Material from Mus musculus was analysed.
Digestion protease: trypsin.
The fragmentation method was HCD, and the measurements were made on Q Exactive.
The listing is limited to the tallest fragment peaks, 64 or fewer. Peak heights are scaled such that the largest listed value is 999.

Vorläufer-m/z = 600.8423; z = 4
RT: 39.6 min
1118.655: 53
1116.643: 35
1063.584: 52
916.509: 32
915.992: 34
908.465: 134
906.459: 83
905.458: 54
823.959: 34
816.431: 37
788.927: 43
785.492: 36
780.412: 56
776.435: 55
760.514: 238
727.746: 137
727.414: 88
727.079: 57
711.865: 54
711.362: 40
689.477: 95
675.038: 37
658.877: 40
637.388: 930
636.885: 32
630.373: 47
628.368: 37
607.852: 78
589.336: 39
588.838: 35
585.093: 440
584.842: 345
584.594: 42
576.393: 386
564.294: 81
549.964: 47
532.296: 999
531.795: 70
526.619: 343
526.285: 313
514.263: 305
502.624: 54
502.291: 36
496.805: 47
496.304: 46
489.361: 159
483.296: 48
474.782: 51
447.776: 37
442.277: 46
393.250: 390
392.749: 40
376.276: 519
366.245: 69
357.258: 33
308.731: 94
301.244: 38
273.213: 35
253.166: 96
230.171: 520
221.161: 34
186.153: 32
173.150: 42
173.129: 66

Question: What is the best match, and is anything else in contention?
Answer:
1. [+229.1629]-M[+15.9949]K[+229.1629]DYDLREDAISIK[+229.1629]	99%

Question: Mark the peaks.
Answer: {"230.171": "tag ion", "376.276": "y1", "489.361": "y2", "514.263": "internal DLRE", "564.294": "b5²⁺", "576.393": "y3", "584.842": "parent-CH4SO⁴⁺", "585.093": "parent-CH4SO⁴⁺ 13C", "637.388": "y9²⁺", "689.477": "y4", "760.514": "y5", "776.435": "y11²⁺", "785.492": "b3-CH4SO", "1063.584": "b5-CH4SO"}

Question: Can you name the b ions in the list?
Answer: b5.

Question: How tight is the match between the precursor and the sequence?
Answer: +2.6 ppm, based on a calculated m/z of 600.8407.